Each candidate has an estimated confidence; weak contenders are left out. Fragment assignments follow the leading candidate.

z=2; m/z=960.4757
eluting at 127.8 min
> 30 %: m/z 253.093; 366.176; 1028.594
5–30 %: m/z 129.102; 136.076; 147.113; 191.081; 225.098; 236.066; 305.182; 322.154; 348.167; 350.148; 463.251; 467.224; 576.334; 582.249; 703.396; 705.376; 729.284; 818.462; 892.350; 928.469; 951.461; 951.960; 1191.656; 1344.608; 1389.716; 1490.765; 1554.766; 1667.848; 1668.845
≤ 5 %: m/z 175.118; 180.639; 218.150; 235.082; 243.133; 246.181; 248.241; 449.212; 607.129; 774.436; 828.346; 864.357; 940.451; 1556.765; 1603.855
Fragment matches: 129.10 y1-18, 136.08 immonium Y, 147.11 y1, 218.15 y2, 225.10 a2, 235.08 b2-18, 243.13 int LE, 253.09 b2, 305.18 y3, 348.17 b3-18, 366.18 b3, 449.21 b4-18, 463.25 y5, 467.22 b4, 576.33 y6, 582.25 b5, 705.38 y7, 729.28 b6, 818.46 y8, 828.35 b7-64, 864.36 a7, 892.35 b7, 928.47 precursor-64^2, 951.46 precursor-18^2, 951.96 precursor-17^2, 1028.59 y10, 1191.66 y11, 1344.61 b11, 1389.72 y13-64, 1490.77 y14-64, 1554.77 y14, 1603.86 y15-64, 1667.85 y15, 1668.85 y15 13C
Sequences that fit: {"DHLTDM(+15.99)YPILELGTSAK": "firm"}
Mods: oxidation on M6
Formula: C84H134N20O29S
Monoisotopic mass: 1918.9346 Da
Bonds covered: 13 of 16
Measured neutral mass: 1918.937 Da
Order taken from the database: D1-H2, P8-I9, G13-T14

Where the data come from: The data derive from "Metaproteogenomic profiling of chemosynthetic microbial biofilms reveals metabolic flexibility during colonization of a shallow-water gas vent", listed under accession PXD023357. Protein cleavage by trypsin.